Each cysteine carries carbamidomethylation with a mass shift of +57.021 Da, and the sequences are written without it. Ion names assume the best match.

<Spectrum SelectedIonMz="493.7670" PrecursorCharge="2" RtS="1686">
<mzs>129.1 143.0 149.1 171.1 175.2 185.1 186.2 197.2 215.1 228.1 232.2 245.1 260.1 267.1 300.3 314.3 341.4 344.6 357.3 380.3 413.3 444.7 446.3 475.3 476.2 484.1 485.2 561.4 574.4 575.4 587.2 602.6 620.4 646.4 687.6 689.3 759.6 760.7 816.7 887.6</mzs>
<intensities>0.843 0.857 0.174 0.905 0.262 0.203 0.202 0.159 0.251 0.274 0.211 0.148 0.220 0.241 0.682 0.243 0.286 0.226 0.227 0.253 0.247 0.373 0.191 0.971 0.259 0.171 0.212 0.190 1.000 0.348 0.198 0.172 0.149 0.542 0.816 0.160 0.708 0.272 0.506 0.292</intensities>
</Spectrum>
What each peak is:
  143.0 a2
  171.1 b2
  175.2 y1
  232.2 y2
  300.3 b3
  344.6 y6^2+
  413.3 b4
  475.3 y4
  476.2 y4 13C
  574.4 y5
  575.4 y5 13C
  687.6 y6
  816.7 y7
  887.6 y8
Proposed peptide: VAELVNEGR
P(correct): 99%
Could also be: none found
Chemical formula: C41H71N13O15 | Precursor mass error: +0.2 ppm | Bond coverage: 7 of 8 | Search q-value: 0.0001 | Stretches of unproven order: N6-E7

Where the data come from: Species: Methylorubrum extorquens PA1. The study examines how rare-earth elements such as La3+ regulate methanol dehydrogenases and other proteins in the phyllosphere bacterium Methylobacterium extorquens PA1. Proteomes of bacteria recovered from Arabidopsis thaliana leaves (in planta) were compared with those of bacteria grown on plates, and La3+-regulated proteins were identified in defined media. Recorded for this sample: strain: PA1; material: bacterial cells. Enzyme: trypsin. MS instrument: Orbitrap Fusion | fragmentation: HCD. Fragment masses are of low resolution, good to about 0.5 m/z.